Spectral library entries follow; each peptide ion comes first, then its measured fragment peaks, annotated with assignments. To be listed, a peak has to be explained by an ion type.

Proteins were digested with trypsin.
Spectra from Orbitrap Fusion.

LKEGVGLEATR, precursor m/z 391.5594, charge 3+
158.092 6 y1-17
175.119 32 y1
214.118 7 int GVG
259.140 6 y2-17
276.166 15 y2
343.161 8 int EGVG
347.203 64 y3
428.249 6 b4
458.235 30 y4-18
476.245 100 y4
530.292 10 y10(2+)
556.342 5 a6
566.328 6 b6-18
584.338 22 b6
589.330 8 y5
646.349 18 y6
697.425 9 b7
Match probability: 99%

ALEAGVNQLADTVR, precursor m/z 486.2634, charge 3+
157.133 45 a2
175.118 13 y1
185.127 22 b2
314.170 8 b3
329.182 10 y6-17(2+)
375.233 22 y3
442.229 12 b5
490.261 37 y4
541.298 10 b6
561.298 100 y5
674.381 41 y6
783.394 12 b8
916.484 16 y8
Match probability: 99%